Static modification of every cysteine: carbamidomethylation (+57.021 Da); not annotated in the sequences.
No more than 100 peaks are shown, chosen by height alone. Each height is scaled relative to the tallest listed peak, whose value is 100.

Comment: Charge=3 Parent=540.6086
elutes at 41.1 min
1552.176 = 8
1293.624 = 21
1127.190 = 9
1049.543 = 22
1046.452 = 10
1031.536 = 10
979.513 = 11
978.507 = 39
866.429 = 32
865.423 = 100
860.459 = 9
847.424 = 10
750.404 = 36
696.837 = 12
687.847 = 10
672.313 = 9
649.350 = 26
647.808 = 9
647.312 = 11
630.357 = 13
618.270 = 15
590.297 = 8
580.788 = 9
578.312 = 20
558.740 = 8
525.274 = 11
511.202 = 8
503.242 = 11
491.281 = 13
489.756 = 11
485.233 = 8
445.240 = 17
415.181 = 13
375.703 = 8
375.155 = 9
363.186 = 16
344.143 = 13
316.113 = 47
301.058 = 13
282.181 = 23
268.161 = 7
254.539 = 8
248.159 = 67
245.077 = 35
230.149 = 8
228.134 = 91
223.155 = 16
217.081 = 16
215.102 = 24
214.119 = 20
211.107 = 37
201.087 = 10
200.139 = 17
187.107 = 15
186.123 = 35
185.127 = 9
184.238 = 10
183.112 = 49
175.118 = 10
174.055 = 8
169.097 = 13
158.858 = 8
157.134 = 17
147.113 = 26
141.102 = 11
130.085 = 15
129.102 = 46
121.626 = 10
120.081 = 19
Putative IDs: {"LNVDEAIDTASKDTK": "99%"}
Calculated mass: 1618.8050 Da | Precursor error: -0.6 ppm | Intensity explained: 73% | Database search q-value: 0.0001 | Source protein: Calcofluor white hypersensitive protein (ASPBRDRAFT_43371, A0A1L9UJY3) | Position in protein: 66-80 | Protein's organism: Aspergillus brasiliensis | Order not shown by the fragments: L1-N2, D4-E5
Marked peaks: 129.102: y1-H2O, 130.085: y1-NH3, 147.113: y1, 157.134: int AI-CO, 185.127: int AI, 186.123: int NV-CO, 187.107: int VD-CO, 200.139: a2, 201.087: int EA, 211.107: b2-NH3, 214.119: int NV, 215.102: int VD, 217.081: int DT, 228.134: b2, 230.149: y2-H2O, 245.077: int DE, 248.159: y2, 316.113: int DEA, 344.143: int VDE, 363.186: y3, 375.703: y7²⁺, 415.181: int VDEA, 489.756: y9²⁺, 491.281: y4, 525.274: y10²⁺, 578.312: y5, 580.788: y11-H2O²⁺, 647.312: y12²⁺, 647.808: y12²⁺ 13C, 649.350: y6, 687.847: y13-H2O²⁺, 696.837: y13²⁺, 750.404: y7, 865.423: y8, 866.429: y8 13C, 978.507: y9, 979.513: y9 13C, 1031.536: y10-H2O, 1049.543: y10, 1293.624: y12

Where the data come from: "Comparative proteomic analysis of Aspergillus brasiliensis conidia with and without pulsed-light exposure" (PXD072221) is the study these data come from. Organism(s): Aspergillus brasiliensis CBS 101740. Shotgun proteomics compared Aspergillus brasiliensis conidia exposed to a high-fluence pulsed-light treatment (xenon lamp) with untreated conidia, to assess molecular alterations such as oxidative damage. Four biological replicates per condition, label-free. Recorded for this sample: strain: CBS 101740; material: conidia; treatment: pulsed light; dose: 1.24 J/cm2. The enzyme used for digestion was trypsin. Data acquired on Q Exactive HF.